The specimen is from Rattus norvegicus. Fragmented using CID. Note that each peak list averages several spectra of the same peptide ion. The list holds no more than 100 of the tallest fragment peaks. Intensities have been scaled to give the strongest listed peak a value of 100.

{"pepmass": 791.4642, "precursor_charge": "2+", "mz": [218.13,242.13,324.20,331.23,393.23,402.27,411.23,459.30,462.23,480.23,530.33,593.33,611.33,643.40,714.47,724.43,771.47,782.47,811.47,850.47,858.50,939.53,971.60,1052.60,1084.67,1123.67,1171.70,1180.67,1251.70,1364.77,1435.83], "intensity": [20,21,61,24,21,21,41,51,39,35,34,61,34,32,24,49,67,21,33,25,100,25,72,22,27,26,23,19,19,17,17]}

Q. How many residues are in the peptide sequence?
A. Number of residues: 17.

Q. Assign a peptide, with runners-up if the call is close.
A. Q(-17.03)VLSSLLSGALAGALAK [high, 99%]

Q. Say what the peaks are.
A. b(3) at 324.20, y(3) at 331.23, y(4) at 402.27, b(4) at 411.23, y(5) at 459.30, b(5)-H2O at 480.23, y(6) at 530.33, b(6)-H2O at 593.33, b(6) at 611.33, y(7) at 643.40, y(8) at 714.47, b(7) at 724.43, y(9) at 771.47, precursor-H2O++ at 782.47, b(8) at 811.47, b(9)-H2O at 850.47, y(10) at 858.50, b(10) at 939.53, y(11) at 971.60, b(11) at 1052.60, y(12) at 1084.67, b(12) at 1123.67, y(13) at 1171.70, b(13) at 1180.67, b(14) at 1251.70, b(15) at 1364.77, b(16) at 1435.83

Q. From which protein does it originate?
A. Mitochondrial coenzyme A transporter SLC25A42 (Slc25a42, P0C546), residues 32 to 48.

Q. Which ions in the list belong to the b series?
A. b3, b4, b6, b7, b8, b10, b11, b12, b13, b14, b15 and b16.